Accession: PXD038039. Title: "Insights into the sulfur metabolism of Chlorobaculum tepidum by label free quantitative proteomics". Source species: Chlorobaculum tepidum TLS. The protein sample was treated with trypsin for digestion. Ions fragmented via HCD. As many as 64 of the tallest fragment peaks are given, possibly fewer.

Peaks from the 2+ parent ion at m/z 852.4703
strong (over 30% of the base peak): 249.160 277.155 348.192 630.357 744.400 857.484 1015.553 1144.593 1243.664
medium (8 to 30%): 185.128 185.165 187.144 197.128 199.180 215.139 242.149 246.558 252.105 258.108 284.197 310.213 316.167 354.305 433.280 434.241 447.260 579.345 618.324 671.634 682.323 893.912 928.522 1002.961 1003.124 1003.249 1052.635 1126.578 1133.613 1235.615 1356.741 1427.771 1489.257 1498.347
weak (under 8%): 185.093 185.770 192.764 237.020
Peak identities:
185.128	LA internal
249.160	a2
277.155	b2
284.197	AIV internal
348.192	b3
630.357	y6
744.400	y7
857.484	y8
928.522	y9
1015.553	y10
1126.578	y11-18
1144.593	y11
1243.664	y12
1356.741	y13
Best hit: YLAIVESALNPTAVSR
Confidence: 0.99
Competing matches: none found
Modified residues: none
Calculated mass: 1702.9254 Da
Precursor mass error: +0.4 ppm
Bond coverage: 9 of 15
Source protein: Membrane-bound lytic murein transglycosylase, putative (CT0979, Q8KDR6)
Measured neutral mass: 1702.926 Da